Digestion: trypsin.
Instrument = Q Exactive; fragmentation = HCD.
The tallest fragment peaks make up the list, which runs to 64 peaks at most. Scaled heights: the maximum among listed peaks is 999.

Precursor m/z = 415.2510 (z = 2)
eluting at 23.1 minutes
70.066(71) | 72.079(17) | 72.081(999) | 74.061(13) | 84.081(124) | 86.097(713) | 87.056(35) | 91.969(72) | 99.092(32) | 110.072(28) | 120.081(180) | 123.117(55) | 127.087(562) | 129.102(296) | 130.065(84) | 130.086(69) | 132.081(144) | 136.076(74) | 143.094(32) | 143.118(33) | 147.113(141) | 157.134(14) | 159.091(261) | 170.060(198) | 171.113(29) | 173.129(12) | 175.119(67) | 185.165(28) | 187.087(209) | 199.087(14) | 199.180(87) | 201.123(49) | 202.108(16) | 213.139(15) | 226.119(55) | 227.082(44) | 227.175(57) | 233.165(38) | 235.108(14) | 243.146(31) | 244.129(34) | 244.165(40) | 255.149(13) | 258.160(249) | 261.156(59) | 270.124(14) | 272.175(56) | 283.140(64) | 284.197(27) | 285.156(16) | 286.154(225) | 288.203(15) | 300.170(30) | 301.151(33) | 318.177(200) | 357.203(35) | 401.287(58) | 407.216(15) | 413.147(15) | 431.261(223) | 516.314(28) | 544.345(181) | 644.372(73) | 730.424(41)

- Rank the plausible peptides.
  VWILGNK
Conf.: secure

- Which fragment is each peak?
  72.08,imm V
84.08,imm K-NH3
86.10,imm L/I
87.06,imm N
129.10,y1-H2O
130.09,y1-NH3
143.12,LG-CO internal
147.11,y1
159.09,imm W
171.11,LG internal
199.18,IL-CO internal
227.18,IL internal
243.15,y2-H2O
244.13,y2-NH3
258.16,a2
261.16,y2
272.18,WI-CO internal
284.20,ILG internal
285.16,LGN internal
286.15,b2
300.17,WI internal
301.15,y3-NH3
318.18,y3
357.20,y6-NH3++
431.26,y4
544.35,y5
730.42,y6

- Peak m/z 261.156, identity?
  The peak at m/z 261.156 is the ion y2, which here means the last 2 residues (NK), charge 1+.

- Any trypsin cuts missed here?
  None were missed.

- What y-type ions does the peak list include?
  y1, y2, y3, y4, y5 and y6.

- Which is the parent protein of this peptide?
  YoaR-like putative peptidoglycan binding domain-containing protein (HMPREF9453_01608, H1D1X0, Dialister succinatiphilus), residues 345 to 351.